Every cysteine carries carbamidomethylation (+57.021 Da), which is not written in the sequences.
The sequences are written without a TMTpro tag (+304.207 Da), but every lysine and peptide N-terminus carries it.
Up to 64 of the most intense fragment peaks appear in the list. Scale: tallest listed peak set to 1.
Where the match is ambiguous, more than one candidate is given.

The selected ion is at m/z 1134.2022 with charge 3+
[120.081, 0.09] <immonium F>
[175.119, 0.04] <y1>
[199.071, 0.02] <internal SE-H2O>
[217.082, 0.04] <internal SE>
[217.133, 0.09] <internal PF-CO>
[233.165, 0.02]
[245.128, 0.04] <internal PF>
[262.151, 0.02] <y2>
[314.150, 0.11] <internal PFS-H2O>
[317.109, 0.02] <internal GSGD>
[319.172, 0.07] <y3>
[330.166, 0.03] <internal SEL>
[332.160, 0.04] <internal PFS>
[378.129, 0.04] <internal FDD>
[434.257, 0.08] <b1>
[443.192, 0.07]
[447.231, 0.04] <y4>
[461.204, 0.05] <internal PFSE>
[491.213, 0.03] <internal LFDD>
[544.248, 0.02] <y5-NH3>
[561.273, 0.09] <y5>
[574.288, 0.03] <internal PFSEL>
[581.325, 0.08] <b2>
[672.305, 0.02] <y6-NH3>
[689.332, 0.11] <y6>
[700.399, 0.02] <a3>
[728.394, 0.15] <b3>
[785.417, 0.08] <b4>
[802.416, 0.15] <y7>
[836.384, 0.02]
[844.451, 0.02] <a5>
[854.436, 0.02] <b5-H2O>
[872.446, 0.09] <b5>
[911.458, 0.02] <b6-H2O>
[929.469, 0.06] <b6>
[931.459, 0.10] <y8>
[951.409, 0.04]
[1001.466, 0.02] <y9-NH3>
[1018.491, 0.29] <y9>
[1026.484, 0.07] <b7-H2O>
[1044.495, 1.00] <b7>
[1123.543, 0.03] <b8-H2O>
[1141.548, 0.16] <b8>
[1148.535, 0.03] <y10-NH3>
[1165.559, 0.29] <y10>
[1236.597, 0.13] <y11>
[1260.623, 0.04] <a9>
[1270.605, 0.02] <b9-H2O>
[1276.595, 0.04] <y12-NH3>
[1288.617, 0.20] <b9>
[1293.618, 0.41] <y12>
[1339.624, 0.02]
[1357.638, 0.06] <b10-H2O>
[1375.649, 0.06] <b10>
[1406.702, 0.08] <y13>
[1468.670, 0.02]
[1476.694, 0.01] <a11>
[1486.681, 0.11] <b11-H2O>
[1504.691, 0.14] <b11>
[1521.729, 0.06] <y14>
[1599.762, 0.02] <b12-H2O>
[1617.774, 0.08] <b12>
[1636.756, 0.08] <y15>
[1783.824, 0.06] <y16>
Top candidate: EFFGSGDPFSELFDDLGAFSELQNQGSR - 0.99
Modified residues: only the fixed ones
Precursor mass error: -0.2 ppm
Explained intensity: 97%
Bonds covered: 27 of 27
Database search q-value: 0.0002

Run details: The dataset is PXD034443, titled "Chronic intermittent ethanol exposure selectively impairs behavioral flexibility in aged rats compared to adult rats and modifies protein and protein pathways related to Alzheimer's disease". The sample derives from Rattus norvegicus. Recorded for this sample: material: hippocampus; time: aged (70 weeks old at start); tmt mix: ethanol gavage and water gavage rats; fraction: 1. Proteins were subjected to digestion with trypsin. Spectra were acquired on Q Exactive HF.